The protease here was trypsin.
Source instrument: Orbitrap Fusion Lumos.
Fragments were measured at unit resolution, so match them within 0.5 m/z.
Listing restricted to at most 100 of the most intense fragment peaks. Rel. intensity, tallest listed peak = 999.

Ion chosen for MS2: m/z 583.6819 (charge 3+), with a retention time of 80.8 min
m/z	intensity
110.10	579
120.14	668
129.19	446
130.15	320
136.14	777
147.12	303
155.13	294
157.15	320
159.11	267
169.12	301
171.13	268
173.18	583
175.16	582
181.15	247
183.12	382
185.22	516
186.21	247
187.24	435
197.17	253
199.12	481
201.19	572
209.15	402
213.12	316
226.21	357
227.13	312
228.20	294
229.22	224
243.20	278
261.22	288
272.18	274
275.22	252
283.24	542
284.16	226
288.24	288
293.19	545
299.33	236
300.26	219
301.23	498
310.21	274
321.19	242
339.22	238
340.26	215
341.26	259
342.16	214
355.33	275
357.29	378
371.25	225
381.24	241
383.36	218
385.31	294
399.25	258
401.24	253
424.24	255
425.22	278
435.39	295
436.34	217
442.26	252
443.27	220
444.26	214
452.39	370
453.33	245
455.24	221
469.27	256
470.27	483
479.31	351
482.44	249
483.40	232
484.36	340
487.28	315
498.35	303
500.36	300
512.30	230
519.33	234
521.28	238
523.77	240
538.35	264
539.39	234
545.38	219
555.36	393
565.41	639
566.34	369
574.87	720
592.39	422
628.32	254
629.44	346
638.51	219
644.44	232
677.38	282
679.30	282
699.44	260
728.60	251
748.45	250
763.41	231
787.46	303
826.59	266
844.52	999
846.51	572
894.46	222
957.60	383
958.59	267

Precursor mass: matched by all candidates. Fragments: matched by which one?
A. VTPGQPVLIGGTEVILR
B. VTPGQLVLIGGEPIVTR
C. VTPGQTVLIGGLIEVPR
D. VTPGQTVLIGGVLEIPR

A, peptide VTPGQPVLIGGTEVILR.

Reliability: 0.99
Explained peaks:
175.16  y1
288.24  y2
401.24  y3
500.36  y4
629.44  y5
787.46  y7
844.52  y8
957.60  y9
479.31  y9++
201.19  b2
355.33  b4
679.30  b7
157.15  y1-H2O
383.36  y3-H2O
173.18  a2
958.59  y9 13C